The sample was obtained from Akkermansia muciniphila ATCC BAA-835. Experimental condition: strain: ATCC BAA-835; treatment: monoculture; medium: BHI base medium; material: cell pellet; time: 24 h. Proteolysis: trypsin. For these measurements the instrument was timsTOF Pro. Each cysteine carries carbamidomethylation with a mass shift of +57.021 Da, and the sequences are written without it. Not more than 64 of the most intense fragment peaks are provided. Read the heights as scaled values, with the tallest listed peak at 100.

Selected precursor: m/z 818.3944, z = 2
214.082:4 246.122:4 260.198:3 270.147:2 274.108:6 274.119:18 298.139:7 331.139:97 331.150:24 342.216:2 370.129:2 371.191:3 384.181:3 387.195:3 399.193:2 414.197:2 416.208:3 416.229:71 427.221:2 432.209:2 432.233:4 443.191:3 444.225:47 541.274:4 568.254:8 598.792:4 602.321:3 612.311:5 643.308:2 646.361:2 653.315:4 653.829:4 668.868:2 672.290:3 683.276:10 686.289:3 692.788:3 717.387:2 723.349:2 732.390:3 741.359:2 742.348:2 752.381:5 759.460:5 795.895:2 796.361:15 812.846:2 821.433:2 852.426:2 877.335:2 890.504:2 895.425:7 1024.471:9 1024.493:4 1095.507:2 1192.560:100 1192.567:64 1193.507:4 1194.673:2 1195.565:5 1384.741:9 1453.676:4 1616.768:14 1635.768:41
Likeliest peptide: SWGIPAEVIDCGGFK - high
Precursor error: -1.2 ppm | Matched intensity: 60% | Bonds covered: 9 of 14
Annotation: 568.254 = y5 | 683.276 = y6 | 796.361 = y7 | 895.425 = y8 | 1024.471 = y9 | 1095.507 = y10 | 1192.567 = y11 | 274.119 = b2 | 331.139 = b3 | 444.225 = b4 | 541.274 = b5 | 612.311 = b6 | 741.359 = b7 | 723.349 = b7-H2O | 246.122 = a2 | 416.229 = a4 | 1635.768 = p | 298.139 = internal PAE